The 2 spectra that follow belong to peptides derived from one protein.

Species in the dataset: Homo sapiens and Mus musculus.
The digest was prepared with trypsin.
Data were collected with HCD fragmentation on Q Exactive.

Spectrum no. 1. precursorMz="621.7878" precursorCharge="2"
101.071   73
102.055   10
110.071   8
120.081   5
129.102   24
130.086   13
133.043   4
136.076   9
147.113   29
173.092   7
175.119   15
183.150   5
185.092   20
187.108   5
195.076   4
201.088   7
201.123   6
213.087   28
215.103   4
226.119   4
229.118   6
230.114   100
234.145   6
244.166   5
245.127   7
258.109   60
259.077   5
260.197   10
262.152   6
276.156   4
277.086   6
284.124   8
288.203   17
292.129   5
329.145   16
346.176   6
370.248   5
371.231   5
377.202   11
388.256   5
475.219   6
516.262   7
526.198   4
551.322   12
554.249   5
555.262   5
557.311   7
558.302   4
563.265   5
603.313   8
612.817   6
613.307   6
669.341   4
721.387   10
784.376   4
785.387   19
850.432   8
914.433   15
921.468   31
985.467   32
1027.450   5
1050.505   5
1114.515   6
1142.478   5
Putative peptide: (cam)-AEAESM(ox)YQIK [0.85]; else something unlisted [0.15]
Assigned peaks:
101.071   73 <a1>
102.055   10 <imm. E>
110.071   8 <none>
120.081   5 <none>
129.102   24 <y1-H2O>
130.086   13 <y1-NH3>
133.043   4 <none>
136.076   9 <imm. Y>
147.113   29 <y1>
173.092   7 <internal-EA-CO>
175.119   15 <none>
183.150   5 <none>
185.092   20 <none>
187.108   5 <none>
195.076   4 <none>
201.088   7 <internal-EA>
201.123   6 <none>
213.087   28 <none>
215.103   4 <none>
226.119   4 <none>
229.118   6 <none>
230.114   100 <a2>
234.145   6 <none>
244.166   5 <none>
245.127   7 <none>
258.109   60 <b2>
259.077   5 <none>
260.197   10 <y2>
262.152   6 <none>
276.156   4 <none>
277.086   6 <none>
284.124   8 <none>
288.203   17 <none>
292.129   5 <internal-YQ>
329.145   16 <b3>
346.176   6 <none>
370.248   5 <y3-H2O>
371.231   5 <y3-NH3>
377.202   11 <none>
388.256   5 <y3>
475.219   6 <none>
516.262   7 <none>
526.198   4 <internal-SM(ox)YQ>
551.322   12 <y4>
554.249   5 <none>
555.262   5 <none>
557.311   7 <none>
558.302   4 <none>
563.265   5 <none>
603.313   8 <none>
612.817   6 <none>
613.307   6 <none>
669.341   4 <none>
721.387   10 <y6-CH4SO>
784.376   4 <none>
785.387   19 <y6>
850.432   8 <y7-CH4SO>
914.433   15 <y7>
921.468   31 <y8-CH4SO>
985.467   32 <y8>
1027.450   5 <none>
1050.505   5 <y9-CH4SO>
1114.515   6 <y9>
1142.478   5 <none>

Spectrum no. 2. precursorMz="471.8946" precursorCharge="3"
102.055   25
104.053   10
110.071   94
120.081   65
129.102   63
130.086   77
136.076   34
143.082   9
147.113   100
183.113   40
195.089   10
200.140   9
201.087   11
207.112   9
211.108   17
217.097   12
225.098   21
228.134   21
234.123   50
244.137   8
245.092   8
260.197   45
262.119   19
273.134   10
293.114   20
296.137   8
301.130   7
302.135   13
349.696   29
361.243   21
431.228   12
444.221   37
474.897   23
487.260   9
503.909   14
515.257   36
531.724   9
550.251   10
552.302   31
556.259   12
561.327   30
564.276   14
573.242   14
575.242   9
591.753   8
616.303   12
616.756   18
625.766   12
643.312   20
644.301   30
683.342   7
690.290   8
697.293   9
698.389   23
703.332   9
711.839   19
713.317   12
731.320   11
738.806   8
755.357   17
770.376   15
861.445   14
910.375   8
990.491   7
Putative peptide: SRAEAESMYQ(deam)IK [0.98]
Assigned peaks:
102.055   25 <imm. E>
104.053   10 <imm. M>
110.071   94 <none>
120.081   65 <none>
129.102   63 <y1-H2O>
130.086   77 <y1-NH3>
136.076   34 <imm. Y>
143.082   9 <none>
147.113   100 <y1>
183.113   40 <none>
195.089   10 <none>
200.140   9 <none>
201.087   11 <none>
207.112   9 <none>
211.108   17 <none>
217.097   12 <none>
225.098   21 <none>
228.134   21 <none>
234.123   50 <none>
244.137   8 <b2>
245.092   8 <none>
260.197   45 <y2>
262.119   19 <none>
273.134   10 <none>
293.114   20 <none>
296.137   8 <none>
301.130   7 <none>
302.135   13 <none>
349.696   29 <none>
361.243   21 <none>
431.228   12 <none>
444.221   37 <b4>
474.897   23 <none>
487.260   9 <a5>
503.909   14 <none>
515.257   36 <b5>
531.724   9 <none>
550.251   10 <y9++>
552.302   31 <y4>
556.259   12 <none>
561.327   30 <none>
564.276   14 <none>
573.242   14 <none>
575.242   9 <none>
591.753   8 <none>
616.303   12 <a6>
616.756   18 <none>
625.766   12 <b11-NH3++>
643.312   20 <none>
644.301   30 <b6>
683.342   7 <y5>
690.290   8 <none>
697.293   9 <none>
698.389   23 <none>
703.332   9 <none>
711.839   19 <none>
713.317   12 <b7-H2O>
731.320   11 <none>
738.806   8 <none>
755.357   17 <none>
770.376   15 <y6>
861.445   14 <none>
910.375   8 <none>
990.491   7 <none>

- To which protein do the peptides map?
  Keratin, type II cytoskeletal 8 (KRT8, P05787, Homo sapiens).

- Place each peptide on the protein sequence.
  SRAEAESMYQIK (274-285), AEAESMYQIK (276-285).

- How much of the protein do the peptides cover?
  The sequence coverage is 12 of 483 residues, equal to 2%.